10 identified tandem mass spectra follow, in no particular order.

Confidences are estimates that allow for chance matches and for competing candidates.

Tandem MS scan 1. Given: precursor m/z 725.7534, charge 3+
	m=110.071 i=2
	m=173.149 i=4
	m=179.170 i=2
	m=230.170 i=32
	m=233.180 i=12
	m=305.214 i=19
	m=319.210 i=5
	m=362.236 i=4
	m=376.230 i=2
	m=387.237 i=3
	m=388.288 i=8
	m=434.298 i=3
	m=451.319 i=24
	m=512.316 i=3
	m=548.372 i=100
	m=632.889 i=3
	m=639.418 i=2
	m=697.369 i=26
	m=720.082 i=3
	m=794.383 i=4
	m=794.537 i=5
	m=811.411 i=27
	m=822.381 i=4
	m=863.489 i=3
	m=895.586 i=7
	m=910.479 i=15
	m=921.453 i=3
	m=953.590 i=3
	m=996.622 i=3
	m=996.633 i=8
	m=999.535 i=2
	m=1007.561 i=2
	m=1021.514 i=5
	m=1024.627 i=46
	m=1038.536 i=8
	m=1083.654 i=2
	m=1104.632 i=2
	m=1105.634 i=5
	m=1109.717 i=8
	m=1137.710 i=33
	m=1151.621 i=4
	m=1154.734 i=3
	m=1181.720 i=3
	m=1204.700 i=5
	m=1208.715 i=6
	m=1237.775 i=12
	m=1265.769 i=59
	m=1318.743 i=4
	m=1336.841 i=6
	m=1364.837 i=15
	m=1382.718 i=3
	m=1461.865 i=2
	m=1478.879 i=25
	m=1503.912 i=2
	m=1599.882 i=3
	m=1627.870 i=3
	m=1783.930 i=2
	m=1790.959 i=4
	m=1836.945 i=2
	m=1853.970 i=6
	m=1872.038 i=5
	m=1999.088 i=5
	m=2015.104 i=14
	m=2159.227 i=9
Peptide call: [+304.2071]-GK[+304.2071]TEIQVNC[+45.9877]PK[+304.2071] (90%)
Interpreted peaks: [(305.214, "tag ion"), (362.236, "b1"), (451.319, "y1"), (548.372, "y2"), (697.369, "y3"), (720.082, "parent-NH3^3+"), (794.383, "y4-NH3"), (794.537, "b2"), (811.411, "y4"), (895.586, "b3"), (910.479, "y5"), (996.633, "a4"), (1021.514, "y6-NH3"), (1024.627, "b4"), (1038.536, "y6"), (1109.717, "a5"), (1137.710, "b5"), (1151.621, "y7"), (1237.775, "a6"), (1265.769, "b6"), (1336.841, "a7"), (1364.837, "b7"), (1461.865, "b8-NH3"), (1478.879, "b8"), (1599.882, "a9"), (1627.870, "b9")]

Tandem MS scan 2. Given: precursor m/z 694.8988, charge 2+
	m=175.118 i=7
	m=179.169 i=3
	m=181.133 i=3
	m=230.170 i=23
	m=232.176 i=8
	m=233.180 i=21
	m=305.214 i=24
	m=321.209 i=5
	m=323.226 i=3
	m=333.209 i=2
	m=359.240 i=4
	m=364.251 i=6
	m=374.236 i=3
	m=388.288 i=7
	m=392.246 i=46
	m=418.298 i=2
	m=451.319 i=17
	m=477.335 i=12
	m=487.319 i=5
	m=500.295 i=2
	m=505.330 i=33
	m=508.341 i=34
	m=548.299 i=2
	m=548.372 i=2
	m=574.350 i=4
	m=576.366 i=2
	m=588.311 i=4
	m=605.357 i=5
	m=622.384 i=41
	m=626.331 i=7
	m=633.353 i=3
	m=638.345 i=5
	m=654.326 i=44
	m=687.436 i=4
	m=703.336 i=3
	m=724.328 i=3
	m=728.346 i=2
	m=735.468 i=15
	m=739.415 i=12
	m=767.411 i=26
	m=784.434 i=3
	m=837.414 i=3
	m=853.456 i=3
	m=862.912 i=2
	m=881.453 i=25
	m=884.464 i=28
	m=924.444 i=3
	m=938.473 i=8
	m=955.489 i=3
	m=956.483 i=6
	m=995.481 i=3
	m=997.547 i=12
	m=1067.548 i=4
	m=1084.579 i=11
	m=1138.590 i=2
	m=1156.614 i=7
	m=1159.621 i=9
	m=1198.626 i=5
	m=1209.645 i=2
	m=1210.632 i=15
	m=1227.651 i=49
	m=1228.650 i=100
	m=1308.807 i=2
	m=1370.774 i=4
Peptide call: [+304.2071]-SIC[+45.9877]INGK[+304.2071] (90%)
Interpreted peaks: [(305.214, "tag ion"), (364.251, "a1"), (392.246, "b1"), (451.319, "y1"), (477.335, "a2"), (487.319, "b2-H2O"), (505.330, "b2"), (508.341, "y2"), (605.357, "y3-NH3"), (622.384, "y3"), (626.331, "a3"), (654.326, "b3"), (735.468, "y4"), (739.415, "a4"), (767.411, "b4"), (853.456, "a5"), (881.453, "b5"), (884.464, "y5"), (938.473, "b6"), (997.547, "y6")]

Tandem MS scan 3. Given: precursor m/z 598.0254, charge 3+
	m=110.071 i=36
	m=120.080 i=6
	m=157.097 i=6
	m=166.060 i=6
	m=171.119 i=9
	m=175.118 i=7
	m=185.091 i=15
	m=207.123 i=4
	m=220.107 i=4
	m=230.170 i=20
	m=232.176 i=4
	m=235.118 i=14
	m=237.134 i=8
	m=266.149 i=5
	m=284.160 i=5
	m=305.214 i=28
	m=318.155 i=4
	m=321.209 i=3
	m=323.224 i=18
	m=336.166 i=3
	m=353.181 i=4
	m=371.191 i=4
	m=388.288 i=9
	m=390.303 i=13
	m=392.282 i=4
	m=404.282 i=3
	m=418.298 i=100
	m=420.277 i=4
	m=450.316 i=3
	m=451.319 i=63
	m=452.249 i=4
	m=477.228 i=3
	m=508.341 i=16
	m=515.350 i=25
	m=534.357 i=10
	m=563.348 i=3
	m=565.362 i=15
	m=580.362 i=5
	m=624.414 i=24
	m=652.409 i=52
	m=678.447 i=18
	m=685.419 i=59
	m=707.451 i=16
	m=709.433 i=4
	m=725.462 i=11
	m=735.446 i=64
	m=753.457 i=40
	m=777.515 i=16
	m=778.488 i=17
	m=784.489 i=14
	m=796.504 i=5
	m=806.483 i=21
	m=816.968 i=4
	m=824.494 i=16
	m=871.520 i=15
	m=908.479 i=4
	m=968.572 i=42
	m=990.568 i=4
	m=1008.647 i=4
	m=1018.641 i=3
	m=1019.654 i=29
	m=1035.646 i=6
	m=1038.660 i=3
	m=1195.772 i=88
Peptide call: (tmtpro)-LPHTAPSVSFK(tmtpro) (99%)
Interpreted peaks: [(110.071, "imm. H"), (120.080, "imm. F"), (157.097, "internal-PS-CO"), (185.091, "internal-PS"), (207.123, "internal-PH-CO"), (235.118, "internal-PH"), (266.149, "internal-PSV-H2O"), (284.160, "internal-PSV"), (305.214, "tag ion"), (318.155, "internal-PHT-H2O"), (336.166, "internal-PHT"), (371.191, "internal-PSVS"), (390.303, "a1"), (418.298, "b1"), (451.319, "y1"), (515.350, "b2"), (624.414, "a3"), (652.409, "b3"), (685.419, "y3"), (725.462, "a4"), (735.446, "b4-H2O"), (753.457, "b4"), (784.489, "y4"), (796.504, "a5"), (806.483, "b5-H2O"), (824.494, "b5"), (871.520, "y5"), (968.572, "y6"), (990.568, "b7-H2O")]

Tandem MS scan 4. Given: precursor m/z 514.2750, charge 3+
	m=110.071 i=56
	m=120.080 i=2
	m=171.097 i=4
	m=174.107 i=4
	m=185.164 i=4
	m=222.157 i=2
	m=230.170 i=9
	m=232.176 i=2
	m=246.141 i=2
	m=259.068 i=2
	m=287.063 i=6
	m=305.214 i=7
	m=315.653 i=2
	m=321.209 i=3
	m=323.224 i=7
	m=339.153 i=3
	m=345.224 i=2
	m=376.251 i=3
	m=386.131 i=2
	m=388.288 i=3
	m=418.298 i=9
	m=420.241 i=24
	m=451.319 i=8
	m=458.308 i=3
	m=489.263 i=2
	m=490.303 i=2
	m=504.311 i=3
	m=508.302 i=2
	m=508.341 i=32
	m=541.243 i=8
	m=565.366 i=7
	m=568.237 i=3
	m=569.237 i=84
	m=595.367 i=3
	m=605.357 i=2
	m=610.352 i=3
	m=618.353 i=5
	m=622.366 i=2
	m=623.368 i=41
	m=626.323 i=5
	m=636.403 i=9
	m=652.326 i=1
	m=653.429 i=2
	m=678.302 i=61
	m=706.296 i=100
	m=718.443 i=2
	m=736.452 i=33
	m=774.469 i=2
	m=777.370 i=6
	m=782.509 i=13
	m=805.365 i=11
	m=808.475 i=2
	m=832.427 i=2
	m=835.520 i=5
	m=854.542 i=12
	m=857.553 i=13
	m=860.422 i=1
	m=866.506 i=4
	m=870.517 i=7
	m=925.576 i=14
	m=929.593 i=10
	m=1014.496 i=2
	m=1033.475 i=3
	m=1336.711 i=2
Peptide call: [+304.2071]-DC[+45.9877]HVIDGK[+304.2071] (90%)
Interpreted peaks: [(110.071, "imm. H"), (259.068, "internal-C[+45.9877]H-CO"), (287.063, "internal-C[+45.9877]H"), (305.214, "tag ion"), (386.131, "internal-C[+45.9877]HV"), (420.241, "b1"), (451.319, "y1"), (508.341, "y2"), (541.243, "a2"), (569.237, "b2"), (605.357, "y3-H2O"), (623.368, "y3"), (678.302, "a3"), (706.296, "b3"), (718.443, "y4-H2O"), (736.452, "y4"), (777.370, "a4"), (805.365, "b4"), (835.520, "y5"), (1033.475, "b6")]

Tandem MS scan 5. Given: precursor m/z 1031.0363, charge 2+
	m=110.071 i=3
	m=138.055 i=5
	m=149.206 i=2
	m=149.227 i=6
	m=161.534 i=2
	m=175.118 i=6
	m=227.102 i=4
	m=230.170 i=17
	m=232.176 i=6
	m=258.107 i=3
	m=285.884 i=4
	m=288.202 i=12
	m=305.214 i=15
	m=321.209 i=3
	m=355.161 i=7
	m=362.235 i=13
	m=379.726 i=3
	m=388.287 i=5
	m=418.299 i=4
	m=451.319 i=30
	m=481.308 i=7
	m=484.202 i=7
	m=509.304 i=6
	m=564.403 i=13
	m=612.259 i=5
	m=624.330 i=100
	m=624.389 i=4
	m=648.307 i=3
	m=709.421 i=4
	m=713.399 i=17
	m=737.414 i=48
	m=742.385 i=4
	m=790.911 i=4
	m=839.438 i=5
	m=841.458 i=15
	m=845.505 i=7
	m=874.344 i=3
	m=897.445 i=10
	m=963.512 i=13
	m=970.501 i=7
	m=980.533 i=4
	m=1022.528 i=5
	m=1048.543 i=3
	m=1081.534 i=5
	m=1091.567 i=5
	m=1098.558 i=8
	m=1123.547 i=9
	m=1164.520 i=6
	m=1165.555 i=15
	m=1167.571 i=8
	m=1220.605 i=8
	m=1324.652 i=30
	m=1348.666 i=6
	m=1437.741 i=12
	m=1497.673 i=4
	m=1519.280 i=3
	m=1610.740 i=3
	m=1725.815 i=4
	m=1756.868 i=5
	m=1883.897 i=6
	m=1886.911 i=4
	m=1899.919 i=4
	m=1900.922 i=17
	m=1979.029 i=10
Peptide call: [+304.2071]-GFDLPEQEQC[+45.9877]LK[+304.2071] (90%)
Interpreted peaks: [(227.102, "internal-PE"), (258.107, "internal-EQ"), (305.214, "tag ion"), (355.161, "internal-PEQ"), (362.235, "b1"), (451.319, "y1"), (481.308, "a2"), (484.202, "internal-PEQE"), (509.304, "b2"), (564.403, "y2"), (612.259, "internal-PEQEQ"), (624.330, "b3"), (709.421, "a4"), (713.399, "y3"), (737.414, "b4"), (841.458, "y4"), (963.512, "b6"), (970.501, "y5"), (1022.528, "parent-NH3^2+"), (1081.534, "y6-NH3"), (1091.567, "b7"), (1098.558, "y6"), (1220.605, "b8"), (1324.652, "y8"), (1348.666, "b9"), (1437.741, "y9"), (1497.673, "b10"), (1610.740, "b11")]

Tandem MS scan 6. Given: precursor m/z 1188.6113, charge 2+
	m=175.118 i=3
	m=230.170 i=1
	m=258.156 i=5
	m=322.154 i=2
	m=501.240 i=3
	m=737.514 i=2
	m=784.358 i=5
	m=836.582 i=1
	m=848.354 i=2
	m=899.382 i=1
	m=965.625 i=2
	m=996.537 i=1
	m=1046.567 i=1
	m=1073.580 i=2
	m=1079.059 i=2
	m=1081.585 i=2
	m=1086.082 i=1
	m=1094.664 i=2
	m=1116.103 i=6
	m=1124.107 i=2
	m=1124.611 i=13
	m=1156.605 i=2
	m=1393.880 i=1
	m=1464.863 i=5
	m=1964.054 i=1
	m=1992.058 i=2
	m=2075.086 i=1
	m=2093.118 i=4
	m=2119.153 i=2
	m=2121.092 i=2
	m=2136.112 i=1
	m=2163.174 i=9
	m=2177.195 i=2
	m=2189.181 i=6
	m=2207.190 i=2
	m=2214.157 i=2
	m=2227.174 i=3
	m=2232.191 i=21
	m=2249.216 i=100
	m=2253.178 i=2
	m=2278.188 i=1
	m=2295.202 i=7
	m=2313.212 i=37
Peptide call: (tmtpro)-K(tmtpro)VEEVRDAM(ox)ENEM(ox)R (90%)
Interpreted peaks: [(175.118, "y1"), (258.156, "y2-CH4SO"), (322.154, "y2"), (501.240, "y4-CH4SO"), (737.514, "b1"), (836.582, "b2"), (848.354, "y7-CH4SO"), (965.625, "b3"), (1094.664, "b4"), (1156.605, "parent-CH4SO^2+"), (1464.863, "b7")]

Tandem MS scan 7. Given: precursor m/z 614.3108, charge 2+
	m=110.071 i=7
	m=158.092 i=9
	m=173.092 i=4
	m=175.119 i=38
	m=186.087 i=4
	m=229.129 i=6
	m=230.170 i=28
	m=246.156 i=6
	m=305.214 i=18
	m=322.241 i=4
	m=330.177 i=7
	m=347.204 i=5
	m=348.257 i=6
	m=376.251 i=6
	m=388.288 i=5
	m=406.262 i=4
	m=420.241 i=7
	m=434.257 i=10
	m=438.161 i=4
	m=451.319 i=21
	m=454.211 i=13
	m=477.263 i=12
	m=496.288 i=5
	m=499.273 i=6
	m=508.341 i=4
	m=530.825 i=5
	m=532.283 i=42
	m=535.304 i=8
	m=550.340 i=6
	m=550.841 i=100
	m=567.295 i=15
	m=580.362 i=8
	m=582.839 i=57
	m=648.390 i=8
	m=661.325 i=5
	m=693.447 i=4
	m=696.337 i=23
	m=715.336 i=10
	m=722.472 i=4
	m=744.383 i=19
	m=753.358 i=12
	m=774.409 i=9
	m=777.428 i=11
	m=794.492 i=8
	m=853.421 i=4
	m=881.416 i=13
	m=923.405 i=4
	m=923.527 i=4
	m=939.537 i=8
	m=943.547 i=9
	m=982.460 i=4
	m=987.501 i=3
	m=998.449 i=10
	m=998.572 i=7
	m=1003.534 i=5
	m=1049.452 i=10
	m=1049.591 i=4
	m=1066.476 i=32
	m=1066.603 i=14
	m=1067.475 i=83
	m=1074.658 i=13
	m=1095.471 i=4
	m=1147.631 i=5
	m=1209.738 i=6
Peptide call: [+304.2071]-C[+45.9877]LEGQTAR (90%)
Interpreted peaks: [(158.092, "y1-NH3"), (175.119, "y1"), (229.129, "y2-NH3"), (246.156, "y2"), (305.214, "tag ion"), (330.177, "y3-NH3"), (347.204, "y3"), (454.211, "b1"), (532.283, "y5"), (567.295, "b2"), (661.325, "y6"), (696.337, "b3"), (753.358, "b4"), (774.409, "y7"), (853.421, "a5"), (881.416, "b5"), (982.460, "b6")]

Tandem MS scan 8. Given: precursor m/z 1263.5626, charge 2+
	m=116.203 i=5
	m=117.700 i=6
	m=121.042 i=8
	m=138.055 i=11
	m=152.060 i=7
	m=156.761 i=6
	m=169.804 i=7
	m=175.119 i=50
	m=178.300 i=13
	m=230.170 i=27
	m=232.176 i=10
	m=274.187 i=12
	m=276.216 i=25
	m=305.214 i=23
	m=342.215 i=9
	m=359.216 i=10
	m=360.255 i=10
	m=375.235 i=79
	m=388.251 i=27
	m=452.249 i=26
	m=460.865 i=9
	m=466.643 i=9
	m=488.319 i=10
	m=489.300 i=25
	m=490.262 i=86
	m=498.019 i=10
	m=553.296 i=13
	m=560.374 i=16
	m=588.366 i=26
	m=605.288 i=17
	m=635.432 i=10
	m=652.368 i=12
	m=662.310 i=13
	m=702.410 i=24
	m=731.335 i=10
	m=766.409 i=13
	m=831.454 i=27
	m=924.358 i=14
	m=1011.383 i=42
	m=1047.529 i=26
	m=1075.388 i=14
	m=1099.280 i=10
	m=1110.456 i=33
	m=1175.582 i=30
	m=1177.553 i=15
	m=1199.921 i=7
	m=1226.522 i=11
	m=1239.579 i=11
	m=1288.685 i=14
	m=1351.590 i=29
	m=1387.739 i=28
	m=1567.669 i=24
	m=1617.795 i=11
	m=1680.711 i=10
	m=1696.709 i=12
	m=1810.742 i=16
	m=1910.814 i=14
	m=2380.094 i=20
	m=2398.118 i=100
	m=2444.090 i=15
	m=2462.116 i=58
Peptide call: [+304.2071]-M[+15.9949]TVNESEQLVSC[+45.9877]SM[+15.9949]DDTVR (90%)
Interpreted peaks: [(175.119, "y1"), (274.187, "y2"), (305.214, "tag ion"), (375.235, "y3"), (452.249, "b1"), (489.300, "b2-CH4SO"), (490.262, "y4"), (553.296, "b2"), (588.366, "b3-CH4SO"), (605.288, "y5"), (652.368, "b3"), (702.410, "b4-CH4SO"), (766.409, "b4"), (831.454, "b5-CH4SO"), (924.358, "y8-CH4SO"), (1011.383, "y9-CH4SO"), (1047.529, "b7-CH4SO"), (1075.388, "y9"), (1110.456, "y10-CH4SO"), (1175.582, "b8-CH4SO"), (1239.579, "b8"), (1351.590, "y12-CH4SO"), (1387.739, "b10-CH4SO"), (1567.669, "y14-CH4SO"), (1696.709, "y15-CH4SO")]

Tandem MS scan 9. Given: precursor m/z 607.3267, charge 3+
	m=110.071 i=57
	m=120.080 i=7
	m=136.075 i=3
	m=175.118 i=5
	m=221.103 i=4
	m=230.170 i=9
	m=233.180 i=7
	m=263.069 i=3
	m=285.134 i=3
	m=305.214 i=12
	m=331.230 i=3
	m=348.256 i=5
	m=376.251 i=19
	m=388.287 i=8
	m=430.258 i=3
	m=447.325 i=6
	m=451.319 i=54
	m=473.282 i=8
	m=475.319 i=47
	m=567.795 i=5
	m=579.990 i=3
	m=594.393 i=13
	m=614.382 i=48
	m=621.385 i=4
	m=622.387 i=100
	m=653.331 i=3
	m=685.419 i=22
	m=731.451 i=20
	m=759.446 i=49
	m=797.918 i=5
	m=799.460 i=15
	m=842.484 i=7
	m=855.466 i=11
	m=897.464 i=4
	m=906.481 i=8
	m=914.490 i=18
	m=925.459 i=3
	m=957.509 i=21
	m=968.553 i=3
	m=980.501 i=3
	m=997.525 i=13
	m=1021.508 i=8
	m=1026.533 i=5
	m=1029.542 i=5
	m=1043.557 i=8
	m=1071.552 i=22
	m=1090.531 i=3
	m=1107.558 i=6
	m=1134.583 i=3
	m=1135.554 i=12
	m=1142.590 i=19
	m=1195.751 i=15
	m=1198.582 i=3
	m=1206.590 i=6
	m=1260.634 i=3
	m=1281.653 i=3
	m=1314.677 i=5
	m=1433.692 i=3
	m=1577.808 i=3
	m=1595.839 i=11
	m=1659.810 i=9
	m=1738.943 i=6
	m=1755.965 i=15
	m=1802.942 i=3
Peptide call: (tmtpro)-AVFHM(ox)DNAYK(tmtpro) (99%)
Interpreted peaks: [(110.071, "imm. H"), (120.080, "imm. F"), (136.075, "imm. Y"), (263.069, "internal-M(ox)D"), (285.134, "internal-FH"), (305.214, "tag ion"), (348.256, "a1"), (376.251, "b1"), (447.325, "a2"), (451.319, "y1"), (475.319, "b2"), (594.393, "a3"), (614.382, "y2"), (622.387, "b3"), (685.419, "y3"), (731.451, "a4"), (759.446, "b4"), (799.460, "y4"), (842.484, "b5-CH4SO"), (897.464, "y5-NH3"), (906.481, "b5"), (914.490, "y5"), (957.509, "b6-CH4SO"), (997.525, "y6-CH4SO"), (1021.508, "b6"), (1071.552, "b7-CH4SO"), (1107.558, "a7"), (1134.583, "y7-CH4SO"), (1135.554, "b7"), (1142.590, "b8-CH4SO"), (1198.582, "y7"), (1206.590, "b8"), (1281.653, "y8-CH4SO")]

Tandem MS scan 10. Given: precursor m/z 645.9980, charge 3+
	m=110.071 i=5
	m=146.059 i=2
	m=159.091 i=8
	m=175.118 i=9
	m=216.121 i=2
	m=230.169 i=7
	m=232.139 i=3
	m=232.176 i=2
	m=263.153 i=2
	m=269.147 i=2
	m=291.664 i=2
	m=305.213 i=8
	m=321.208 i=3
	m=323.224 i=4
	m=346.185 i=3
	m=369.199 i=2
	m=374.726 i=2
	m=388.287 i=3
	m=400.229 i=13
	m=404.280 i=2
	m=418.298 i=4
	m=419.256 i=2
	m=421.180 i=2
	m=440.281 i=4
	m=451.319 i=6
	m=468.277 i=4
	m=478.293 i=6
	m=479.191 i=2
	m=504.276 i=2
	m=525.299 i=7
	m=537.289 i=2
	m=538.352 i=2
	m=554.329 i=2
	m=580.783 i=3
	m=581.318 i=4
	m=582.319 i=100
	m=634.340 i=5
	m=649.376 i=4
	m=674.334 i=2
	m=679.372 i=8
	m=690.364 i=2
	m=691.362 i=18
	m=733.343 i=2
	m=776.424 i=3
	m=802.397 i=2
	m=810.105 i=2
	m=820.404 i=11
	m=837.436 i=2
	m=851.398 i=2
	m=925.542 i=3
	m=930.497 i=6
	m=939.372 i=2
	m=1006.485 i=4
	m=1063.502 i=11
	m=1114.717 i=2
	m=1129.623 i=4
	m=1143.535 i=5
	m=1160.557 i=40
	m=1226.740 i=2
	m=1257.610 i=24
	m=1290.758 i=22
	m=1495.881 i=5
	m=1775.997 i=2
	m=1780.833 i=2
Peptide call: (tmtpro)-YGGPPPGWEGPHPQR (99%)
Interpreted peaks: [(110.071, "imm. H"), (159.091, "imm. W"), (175.118, "y1"), (269.147, "y4^2+"), (305.213, "tag ion"), (346.185, "y6^2+"), (400.229, "y3"), (421.180, "internal-EGPH"), (440.281, "a1"), (468.277, "b1"), (525.299, "b2"), (537.289, "y4"), (554.329, "a3"), (580.783, "y10^2+"), (582.319, "b3"), (634.340, "y5"), (674.334, "y6-NH3"), (679.372, "b4"), (691.362, "y6"), (776.424, "b5"), (802.397, "y7-H2O"), (820.404, "y7"), (930.497, "b7"), (1006.485, "y8"), (1063.502, "y9"), (1143.535, "y10-NH3"), (1160.557, "y10"), (1257.610, "y11")]

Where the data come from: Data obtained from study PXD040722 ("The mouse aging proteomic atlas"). Sample: Mus musculus. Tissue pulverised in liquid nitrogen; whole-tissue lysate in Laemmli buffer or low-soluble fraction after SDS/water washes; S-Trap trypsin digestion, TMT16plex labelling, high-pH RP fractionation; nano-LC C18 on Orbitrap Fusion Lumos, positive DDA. The proteins were cleaved with trypsin. MS instrument: Orbitrap Fusion Lumos.